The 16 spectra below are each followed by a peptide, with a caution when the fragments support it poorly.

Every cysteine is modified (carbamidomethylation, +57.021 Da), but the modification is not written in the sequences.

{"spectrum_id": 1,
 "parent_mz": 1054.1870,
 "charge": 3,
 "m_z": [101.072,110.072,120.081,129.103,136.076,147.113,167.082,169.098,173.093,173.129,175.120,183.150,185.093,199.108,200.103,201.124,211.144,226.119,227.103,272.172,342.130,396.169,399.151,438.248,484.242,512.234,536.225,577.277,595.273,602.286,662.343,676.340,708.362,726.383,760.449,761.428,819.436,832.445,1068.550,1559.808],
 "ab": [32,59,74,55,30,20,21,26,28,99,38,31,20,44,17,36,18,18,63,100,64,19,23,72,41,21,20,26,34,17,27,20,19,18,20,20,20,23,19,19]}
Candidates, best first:
1. TVPEDGLTLPENHVVATEDVIAVSHPS[Phospho]PR as its M+1 isotope, very likely, 90%
Molecular formula: C134H216N37O49P | Taxon: Neurospora crassa
Peak labels:
175.120 → y1
272.172 → y2
536.225 → y4
201.124 → b2
438.248 → y4-H3PO4
662.343 → y6-H3PO4
832.445 → y8-H3PO4
1559.808 → y15-H3PO4
1068.550 → y20-H3PO4^2
173.129 → a2
342.130 → internal PED
399.151 → internal PEDG
512.234 → internal PEDGL
577.277 → internal PENHV
676.340 → internal PENHVV
110.072 → Imm-H

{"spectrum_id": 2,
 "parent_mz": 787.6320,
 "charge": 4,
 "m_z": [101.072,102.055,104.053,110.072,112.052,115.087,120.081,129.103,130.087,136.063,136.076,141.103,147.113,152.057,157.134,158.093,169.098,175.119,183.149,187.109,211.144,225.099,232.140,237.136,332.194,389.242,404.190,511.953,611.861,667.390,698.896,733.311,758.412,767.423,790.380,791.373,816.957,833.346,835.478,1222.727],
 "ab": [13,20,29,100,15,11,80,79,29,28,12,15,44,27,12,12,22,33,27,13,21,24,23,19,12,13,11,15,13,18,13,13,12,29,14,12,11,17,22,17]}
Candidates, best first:
1. S[Phospho]DSVRGGSDNGSMALVHSSPIALARPDLEK as its M+1 isotope, long shot, 20%
2. SDS[Phospho]VRGGSDNGSMALVHSSPIALARPDLEK as its M+1 isotope, long shot, 15%
3. SDSVRGGS[Phospho]DNGSMALVHSSPIALARPDLEK as its M+1 isotope, long shot, 10%
4. SDSVRGGSDNGS[Phospho]MALVHSSPIALARPDLEK as its M+1 isotope, long shot, 10%
Peak labels for the leading candidate:
147.113 → y1
389.242 → y3
1222.727 → y11
611.861 → y11^2
698.896 → y13^2
767.423 → y14^2
511.953 → y14^3
816.957 → y15^2
129.103 → y1-H2O
130.087 → y1-NH3
758.412 → y14-H2O^2
102.055 → Imm-E
104.053 → Imm-M
110.072 → Imm-H

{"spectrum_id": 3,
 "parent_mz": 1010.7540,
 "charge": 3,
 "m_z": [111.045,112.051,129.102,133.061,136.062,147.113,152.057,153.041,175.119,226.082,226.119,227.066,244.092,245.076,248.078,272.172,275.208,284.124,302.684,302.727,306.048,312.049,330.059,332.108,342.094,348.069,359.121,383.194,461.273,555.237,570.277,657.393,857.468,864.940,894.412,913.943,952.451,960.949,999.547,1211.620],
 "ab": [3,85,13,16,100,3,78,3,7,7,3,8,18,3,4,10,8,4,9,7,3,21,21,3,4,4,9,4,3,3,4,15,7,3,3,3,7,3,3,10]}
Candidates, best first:
1. DQDES[Phospho]PATESTEDVSM[Oxidation]PDAAAEPVADKK as its M+1 isotope, likely, 65%
2. DQDESPATESTEDVS[Phospho]M[Oxidation]PDAAAEPVADKK as its M+1 isotope, long shot, 10%
3. DQDESPATES[Phospho]TEDVSM[Oxidation]PDAAAEPVADKK as its M+1 isotope, long shot, 5%
Peak labels for the leading candidate:
147.113 → y1
275.208 → y2
461.273 → y4
657.393 → y6
857.468 → y8
999.547 → y10
1211.620 → y12
244.092 → b2
359.121 → b3
129.102 → y1-H2O
226.082 → b2-H2O
227.066 → b2-NH3
342.094 → b3-NH3

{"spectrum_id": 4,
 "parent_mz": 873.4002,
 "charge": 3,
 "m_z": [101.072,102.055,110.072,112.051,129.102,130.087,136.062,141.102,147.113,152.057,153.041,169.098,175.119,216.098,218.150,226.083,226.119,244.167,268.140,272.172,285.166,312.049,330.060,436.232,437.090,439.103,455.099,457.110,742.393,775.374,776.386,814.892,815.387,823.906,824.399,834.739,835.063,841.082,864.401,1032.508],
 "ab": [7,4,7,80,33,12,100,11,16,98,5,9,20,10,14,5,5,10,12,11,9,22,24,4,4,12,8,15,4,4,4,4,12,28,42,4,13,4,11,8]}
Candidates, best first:
1. QRPAPTSDDS[Phospho]EAEIAARPNANQAK as its M+1 isotope, long shot, 20%
2. QRPAPTS[Phospho]DDSEAEIAARPNANQAK as its M+1 isotope, long shot, 15%
3. QRPAPT[Phospho]SDDSEAEIAARPNANQAK as its M+1 isotope, long shot, 10%
4. QRPAPT[Phospho]SDDSEAEIAARPN[Deamidated]ANQAK, long shot, 5%
Peak labels for the leading candidate:
147.113 → y1
218.150 → y2
742.393 → y7
285.166 → b2
129.102 → y1-H2O
130.087 → y1-NH3
776.386 → y15-H3PO4^2
268.140 → b2-NH3
436.232 → b4-NH3
101.072 → a1
102.055 → Imm-E

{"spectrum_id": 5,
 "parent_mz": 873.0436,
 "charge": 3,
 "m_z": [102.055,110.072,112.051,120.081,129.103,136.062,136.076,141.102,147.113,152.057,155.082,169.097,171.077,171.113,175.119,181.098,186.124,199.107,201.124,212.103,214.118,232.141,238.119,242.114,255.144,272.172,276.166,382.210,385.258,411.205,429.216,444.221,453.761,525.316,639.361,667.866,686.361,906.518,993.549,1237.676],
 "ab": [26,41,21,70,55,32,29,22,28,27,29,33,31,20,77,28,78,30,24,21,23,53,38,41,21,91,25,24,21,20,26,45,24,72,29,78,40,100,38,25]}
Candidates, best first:
1. TS[Phospho]AATM[Oxidation]SSNPGT[Phospho]PPFSPGLNPGVPR as its M+1 isotope, long shot, 20%
2. TS[Phospho]AATM[Oxidation]SS[Phospho]NPGTPPFSPGLNPGVPR as its M+1 isotope, long shot, 15%
3. TS[Phospho]AATM[Oxidation]S[Phospho]SNPGTPPFSPGLNPGVPR as its M+1 isotope, long shot, 10%
4. TSAATM[Oxidation]S[Phospho]SNPGT[Phospho]PPFSPGLNPGVPR as its M+1 isotope, long shot, 10%
Peak labels for the leading candidate:
175.119 → y1
272.172 → y2
186.124 → y3^2
525.316 → y5
639.361 → y6
906.518 → y9
453.761 → y9^2
993.549 → y10
1237.676 → y12
667.866 → y13^2
255.144 → y2-NH3
171.077 → b2-H3PO4
242.114 → b3-H3PO4
155.082 → internal PG
171.113 → internal GL
212.103 → internal NP
382.210 → internal PGLN
429.216 → internal PPFS
120.081 → Imm-F

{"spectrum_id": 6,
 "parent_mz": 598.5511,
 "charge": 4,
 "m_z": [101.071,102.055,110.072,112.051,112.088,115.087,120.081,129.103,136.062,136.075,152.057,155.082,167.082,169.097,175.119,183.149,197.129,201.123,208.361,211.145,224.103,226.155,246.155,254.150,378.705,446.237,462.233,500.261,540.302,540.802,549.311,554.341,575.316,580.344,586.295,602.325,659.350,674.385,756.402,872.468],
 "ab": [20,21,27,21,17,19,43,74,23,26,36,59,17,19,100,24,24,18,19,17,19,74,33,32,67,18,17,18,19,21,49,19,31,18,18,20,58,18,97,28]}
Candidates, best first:
1. GS[Phospho]PPPPETPIVEPGVVPGGGIEAR as its M+2 isotope, toss-up, 50%
2. GSPPPPET[Phospho]PIVEPGVVPGGGIEAR as its M+2 isotope, long shot, 35%
Taxon: Neurospora crassa
Peak labels for the leading candidate:
175.119 → y1
246.155 → y2
602.325 → y6
659.350 → y7
756.402 → y8
378.705 → y8^2
224.103 → b3-H3PO4
254.150 → internal PGV
102.055 → Imm-E
112.088 → Imm-R-NH3

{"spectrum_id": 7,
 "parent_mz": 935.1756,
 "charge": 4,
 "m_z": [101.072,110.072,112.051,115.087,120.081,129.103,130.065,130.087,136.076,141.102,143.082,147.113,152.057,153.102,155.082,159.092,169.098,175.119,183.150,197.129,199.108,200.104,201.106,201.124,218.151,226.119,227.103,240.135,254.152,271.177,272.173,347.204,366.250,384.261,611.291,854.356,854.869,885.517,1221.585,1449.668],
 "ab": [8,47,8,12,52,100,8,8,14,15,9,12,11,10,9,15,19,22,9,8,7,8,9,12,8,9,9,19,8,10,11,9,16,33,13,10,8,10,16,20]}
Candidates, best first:
1. AAKLPSEGGS[Phospho]GHDAHQLEEGHVPMPEEIQYDTAR as its M+1 isotope, long shot, 30%
2. AAKLPS[Phospho]EGGSGHDAHQLEEGHVPMPEEIQYDTAR as its M+1 isotope, long shot, 25%
Peak labels for the leading candidate:
175.119 → y1
347.204 → y3
1221.585 → y10
611.291 → y10^2
1449.668 → y12
143.082 → b2
271.177 → b3
384.261 → b4
254.152 → b3-NH3
366.250 → b4-H2O
115.087 → a2
101.072 → Imm-Q
110.072 → Imm-H
136.076 → Imm-Y

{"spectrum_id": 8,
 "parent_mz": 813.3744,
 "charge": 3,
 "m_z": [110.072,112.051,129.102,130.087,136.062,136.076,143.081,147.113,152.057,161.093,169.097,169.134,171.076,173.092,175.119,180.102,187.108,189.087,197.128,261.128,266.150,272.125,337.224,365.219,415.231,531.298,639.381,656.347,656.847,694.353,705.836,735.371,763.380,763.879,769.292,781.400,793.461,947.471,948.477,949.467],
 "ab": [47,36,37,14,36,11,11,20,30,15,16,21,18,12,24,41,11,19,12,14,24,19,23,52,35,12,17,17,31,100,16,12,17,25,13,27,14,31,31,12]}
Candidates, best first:
1. DGLGPEQHVNGTGQSS[Phospho]PGPPVAQK as its M+1 isotope, toss-up, 40%
2. DGLGPEQHVNGTGQS[Phospho]SPGPPVAQK as its M+1 isotope, long shot, 10%
Peak labels for the leading candidate:
147.113 → y1
639.381 → y6
793.461 → y8
129.102 → y1-H2O
130.087 → y1-NH3
110.072 → Imm-H

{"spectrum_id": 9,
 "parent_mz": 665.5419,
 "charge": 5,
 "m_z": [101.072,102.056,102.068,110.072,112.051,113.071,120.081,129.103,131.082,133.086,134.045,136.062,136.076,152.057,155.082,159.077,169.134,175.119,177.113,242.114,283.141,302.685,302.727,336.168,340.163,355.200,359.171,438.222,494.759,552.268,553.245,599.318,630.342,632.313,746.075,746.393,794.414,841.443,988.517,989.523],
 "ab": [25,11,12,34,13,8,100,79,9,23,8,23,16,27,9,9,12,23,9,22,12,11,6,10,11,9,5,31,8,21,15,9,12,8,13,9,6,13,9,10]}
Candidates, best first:
1. GTTLKEPNFVLYKPVHAPGQGPVQLNGHS[Phospho]R as its M+2 isotope, very likely, 85%
Molecular formula: C146H230N43O44P | Taxon: Neurospora crassa
Peak labels:
175.119 → y1
159.077 → b2
630.342 → b6
841.443 → b8
988.517 → b9
494.759 → b9^2
438.222 → y4-H3PO4
552.268 → y5-H3PO4
989.523 → y9-H3PO4
242.114 → b3-H2O
355.200 → b4-H2O
131.082 → a2
155.082 → internal PG
283.141 → internal PGQ
340.163 → internal PGQG
359.171 → internal PNF
101.072 → Imm-Q
102.056 → Imm-E
110.072 → Imm-H
120.081 → Imm-F
136.076 → Imm-Y

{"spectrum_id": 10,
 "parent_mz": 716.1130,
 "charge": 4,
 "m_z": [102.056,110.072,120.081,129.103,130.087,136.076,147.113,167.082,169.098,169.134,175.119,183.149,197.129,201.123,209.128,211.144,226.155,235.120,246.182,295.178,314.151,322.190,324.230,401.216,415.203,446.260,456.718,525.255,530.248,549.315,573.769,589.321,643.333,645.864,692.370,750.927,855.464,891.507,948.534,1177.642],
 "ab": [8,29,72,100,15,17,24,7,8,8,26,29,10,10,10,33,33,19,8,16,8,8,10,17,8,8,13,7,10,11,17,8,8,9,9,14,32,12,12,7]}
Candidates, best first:
1. PHSAHLGETFSVPLIASAGPPKVS[Phospho]PER, very likely, 90%
Molecular formula: C125H198N35O40P | Taxon: Neurospora crassa
Peak labels:
175.119 → y1
401.216 → y3
235.120 → b2
530.248 → b5
643.333 → b6
415.203 → b8^2
891.507 → y8-H3PO4
446.260 → y8-H3PO4^2
948.534 → y9-H3PO4
1177.642 → y12-H3PO4
589.321 → y12-H3PO4^2
645.864 → y13-H3PO4^2
750.927 → y15-H3PO4^2
456.718 → b9-H2O^2
573.769 → b11-H2O^2
169.134 → internal VP-CO
183.149 → internal PL-CO
197.129 → internal VP
211.144 → internal PL
226.155 → internal PK
322.190 → internal AHL
324.230 → internal PLI
102.056 → Imm-E
110.072 → Imm-H
120.081 → Imm-F

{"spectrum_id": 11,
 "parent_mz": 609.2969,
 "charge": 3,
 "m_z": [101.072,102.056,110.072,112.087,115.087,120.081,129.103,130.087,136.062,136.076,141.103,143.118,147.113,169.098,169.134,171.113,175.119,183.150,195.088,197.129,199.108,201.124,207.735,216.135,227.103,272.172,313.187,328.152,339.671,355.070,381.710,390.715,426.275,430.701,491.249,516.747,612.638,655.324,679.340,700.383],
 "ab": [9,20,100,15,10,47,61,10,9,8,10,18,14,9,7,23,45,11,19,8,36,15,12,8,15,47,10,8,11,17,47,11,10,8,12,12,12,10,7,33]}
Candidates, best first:
1. TPEPSKLPDHRQS[Phospho]PR as its M+1 isotope, likely, 65%
Peak labels:
175.119 → y1
272.172 → y2
430.701 → y6^2
199.108 → b2
328.152 → b3
381.710 → y6-H3PO4^2
700.383 → y12-H3PO4^2
171.113 → a2
216.135 → internal SK
227.103 → internal PE
313.187 → internal PSK
426.275 → internal PSKL
101.072 → Imm-Q
102.056 → Imm-E
110.072 → Imm-H
112.087 → Imm-R-NH3

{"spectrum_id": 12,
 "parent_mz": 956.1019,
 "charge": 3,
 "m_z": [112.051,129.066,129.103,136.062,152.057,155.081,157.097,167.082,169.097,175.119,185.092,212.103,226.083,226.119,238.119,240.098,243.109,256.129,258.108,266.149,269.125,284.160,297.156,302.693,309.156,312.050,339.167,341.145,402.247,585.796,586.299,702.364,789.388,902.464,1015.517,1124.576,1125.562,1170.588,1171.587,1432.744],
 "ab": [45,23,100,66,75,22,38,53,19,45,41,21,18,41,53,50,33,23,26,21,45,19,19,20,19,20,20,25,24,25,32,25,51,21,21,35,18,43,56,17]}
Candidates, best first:
1. PSATTAS[Phospho]TNGANGASASPAPGNLSANDNIR as its M+2 isotope, long shot, 30%
2. PSATTASTNGANGASAS[Phospho]PAPGNLSANDNIR as its M+2 isotope, long shot, 20%
3. PSATTAST[Phospho]NGANGASASPAPGNLSANDNIR as its M+2 isotope, long shot, 15%
4. PSATTASTNGANGAS[Phospho]ASPAPGNLSANDNIR as its M+2 isotope, long shot, 5%
Peak labels for the leading candidate:
175.119 → y1
402.247 → y3
789.388 → y7
902.464 → y8
1170.588 → y11
585.796 → y11^2
185.092 → b2
256.129 → b3
167.082 → b2-H2O
238.119 → b3-H2O
339.167 → b4-H2O
157.097 → a2
226.119 → internal APG
243.109 → internal NGA
266.149 → internal PAP
269.125 → internal PGN
586.299 → y11^2 iso1
1171.587 → y11 iso1

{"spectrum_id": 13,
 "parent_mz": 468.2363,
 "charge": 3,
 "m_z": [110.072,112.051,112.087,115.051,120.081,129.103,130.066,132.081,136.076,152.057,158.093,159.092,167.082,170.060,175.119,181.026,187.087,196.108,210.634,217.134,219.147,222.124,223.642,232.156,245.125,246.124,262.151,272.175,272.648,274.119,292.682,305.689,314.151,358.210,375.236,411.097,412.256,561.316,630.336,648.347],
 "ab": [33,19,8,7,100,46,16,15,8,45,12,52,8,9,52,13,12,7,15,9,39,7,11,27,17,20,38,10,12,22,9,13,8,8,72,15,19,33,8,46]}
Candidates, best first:
1. KLTS[Phospho]PFSWLSR as its M+1 isotope, likely, 80%
2. KLT[Phospho]SPFSWLSR as its M+1 isotope, long shot, 15%
Taxon: Neurospora crassa
Peak labels for the leading candidate:
175.119 → y1
262.151 → y2
375.236 → y3
561.316 → y4
648.347 → y5
158.093 → y1-NH3
245.125 → y2-NH3
358.210 → y3-NH3
272.648 → y4-NH3^2
630.336 → y5-H2O
412.256 → b4-H3PO4
246.124 → internal SW-CO
274.119 → internal SW
112.087 → Imm-R-NH3
120.081 → Imm-F
159.092 → Imm-W

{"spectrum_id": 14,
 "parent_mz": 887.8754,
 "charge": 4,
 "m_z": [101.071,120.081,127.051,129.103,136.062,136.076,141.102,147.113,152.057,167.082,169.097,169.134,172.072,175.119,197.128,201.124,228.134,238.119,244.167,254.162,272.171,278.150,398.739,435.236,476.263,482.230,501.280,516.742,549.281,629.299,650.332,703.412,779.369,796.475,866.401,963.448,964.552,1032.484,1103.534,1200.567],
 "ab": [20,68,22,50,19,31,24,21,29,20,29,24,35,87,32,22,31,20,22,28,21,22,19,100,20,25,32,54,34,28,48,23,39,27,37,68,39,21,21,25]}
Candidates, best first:
1. GNSGDFGMSALNLGNNQSEQGNGPAS[Phospho]PSETNPYR as its M+1 isotope, toss-up, 50%
2. GNSGDFGMSALNLGNNQSEQGN[Deamidated]GPAS[Phospho]PSETNPYR, long shot, 25%
Peak labels for the leading candidate:
175.119 → y1
435.236 → y3
549.281 → y4
650.332 → y5
779.369 → y6
866.401 → y7
963.448 → y8
482.230 → y8^2
172.072 → b2
1032.484 → y9-H3PO4
516.742 → y9-H3PO4^2
1200.567 → y11-H3PO4
629.299 → y12-H3PO4^2
141.102 → internal PA-CO
169.097 → internal PA
228.134 → internal LN
101.071 → Imm-Q
120.081 → Imm-F
136.076 → Imm-Y

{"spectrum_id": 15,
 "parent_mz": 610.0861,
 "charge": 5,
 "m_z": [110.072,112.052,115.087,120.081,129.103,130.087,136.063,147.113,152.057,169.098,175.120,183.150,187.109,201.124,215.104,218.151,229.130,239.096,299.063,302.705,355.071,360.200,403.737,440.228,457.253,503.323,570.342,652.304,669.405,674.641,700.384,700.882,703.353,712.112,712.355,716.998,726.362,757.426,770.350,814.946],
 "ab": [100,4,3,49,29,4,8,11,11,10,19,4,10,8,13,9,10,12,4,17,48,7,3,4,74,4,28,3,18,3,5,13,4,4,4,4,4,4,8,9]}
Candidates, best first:
1. T[Phospho]DSDRAAAFGIGRPSSHDESTHVLPANR as its M+2 isotope, toss-up, 50%
2. TDS[Phospho]DRAAAFGIGRPSSHDESTHVLPANR as its M+2 isotope, long shot, 30%
Peak labels for the leading candidate:
175.120 → y1
360.200 → y3
457.253 → y4
229.130 → y4^2
570.342 → y5
669.405 → y6
403.737 → y7^2
726.362 → y20^3
440.228 → y4-NH3
770.350 → b8-H3PO4
169.098 → internal PA
110.072 → Imm-H
120.081 → Imm-F

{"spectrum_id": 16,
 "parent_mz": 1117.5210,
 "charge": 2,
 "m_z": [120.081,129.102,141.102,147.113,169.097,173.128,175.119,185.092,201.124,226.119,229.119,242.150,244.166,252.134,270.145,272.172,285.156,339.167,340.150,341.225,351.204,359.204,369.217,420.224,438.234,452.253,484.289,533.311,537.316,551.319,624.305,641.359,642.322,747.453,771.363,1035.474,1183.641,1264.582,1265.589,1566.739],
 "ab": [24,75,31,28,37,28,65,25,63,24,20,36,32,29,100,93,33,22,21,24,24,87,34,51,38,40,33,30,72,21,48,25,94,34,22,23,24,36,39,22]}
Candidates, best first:
1. S[Phospho]SIVSITTVTQTYEPADSPR as its M+2 isotope, toss-up, 45%
2. SS[Phospho]IVSITTVTQTYEPADSPR as its M+2 isotope, long shot, 15%
3. SSIVS[Phospho]ITTVTQTYEPADSPR as its M+2 isotope, long shot, 15%
4. SSIVSIT[Phospho]TVTQTYEPADSPR as its M+2 isotope, long shot, 5%
Taxon: Neurospora crassa
Peak labels for the leading candidate:
175.119 → y1
272.172 → y2
359.204 → y3
642.322 → y6
771.363 → y7
1035.474 → y9
1264.582 → y11
624.305 → y6-H2O
270.145 → b3-H3PO4
369.217 → b4-H3PO4
1265.589 → y11 iso1

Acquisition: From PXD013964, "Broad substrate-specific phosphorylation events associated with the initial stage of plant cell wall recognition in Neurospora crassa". Sample organism: Neurospora crassa. The study asks how Neurospora crassa changes protein phosphorylation in the first minutes after sensing plant cell wall-related sugars. Sucrose-grown wild-type mycelium was starved briefly, then shifted for 2 min to D-galacturonic acid plus L-rhamnose, D-glucose, D-xylose, cellobiose or glucomannodextrins, or kept for 1 h without carbon, with 4 biological replicates. Global proteome and IMAC-enriched phosphoproteome were measured label-free. Digested with trypsin. Data acquired on Q Exactive.